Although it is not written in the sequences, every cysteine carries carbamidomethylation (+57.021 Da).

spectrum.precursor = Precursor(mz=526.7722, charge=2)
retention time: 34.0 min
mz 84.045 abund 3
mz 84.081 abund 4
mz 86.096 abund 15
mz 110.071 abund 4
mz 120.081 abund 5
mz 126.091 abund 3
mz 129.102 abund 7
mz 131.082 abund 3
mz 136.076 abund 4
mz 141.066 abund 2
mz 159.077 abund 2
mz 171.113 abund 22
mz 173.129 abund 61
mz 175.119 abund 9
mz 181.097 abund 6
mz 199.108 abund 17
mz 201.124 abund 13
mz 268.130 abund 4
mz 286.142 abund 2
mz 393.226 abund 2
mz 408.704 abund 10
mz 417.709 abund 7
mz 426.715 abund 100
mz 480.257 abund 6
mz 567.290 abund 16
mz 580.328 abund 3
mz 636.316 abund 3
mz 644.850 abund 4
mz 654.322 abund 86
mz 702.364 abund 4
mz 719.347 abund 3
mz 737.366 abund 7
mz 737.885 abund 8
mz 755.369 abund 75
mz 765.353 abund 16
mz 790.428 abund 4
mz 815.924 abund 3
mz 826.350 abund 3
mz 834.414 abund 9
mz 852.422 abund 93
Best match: SLPTSSSAFR
Posterior probability: 0.99
Competing matches: none found
Modified residues: none
Molecular formula: C45H73N13O16
Monoisotopic mass: 1051.5298 Da
Error: +0.0 ppm
Matched intensity: 86%
Backbone bonds with an ion: 7 of 9
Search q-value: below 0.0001
Source protein: Protein kinase domain-containing protein (TGME49_321650, S8F8L2)
Location: 405-414
Organism: Toxoplasma gondii
Observed mass: 1051.530 Da
Residues the ladder does not order: S1-L2, A8-F9
Explained peaks: 175.119 y1; 393.226 y3; 480.257 y4; 567.290 y5; 654.322 y6; 755.369 y7; 852.422 y8; 426.715 y8++; 201.124 b2; 636.316 y6-H2O; 834.414 y8-H2O; 417.709 y8-H2O++; 173.129 a2; 131.082 SA-CO internal; 141.066 SA-H2O internal; 159.077 SA internal; 171.113 PT-CO internal; 181.097 PT-H2O internal; 199.108 PT internal; 268.130 PTS-H2O internal; 286.142 PTS internal; 86.096 imm(L/I); 120.081 imm(F)

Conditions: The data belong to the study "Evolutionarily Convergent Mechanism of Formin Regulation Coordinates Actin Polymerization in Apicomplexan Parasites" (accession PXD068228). The sample derives from Toxoplasma gondii ME49. Sample details: strain: ME49; extract: in-gel tryptic digest. Digestion enzyme: trypsin. Instrument of acquisition: Orbitrap Eclipse.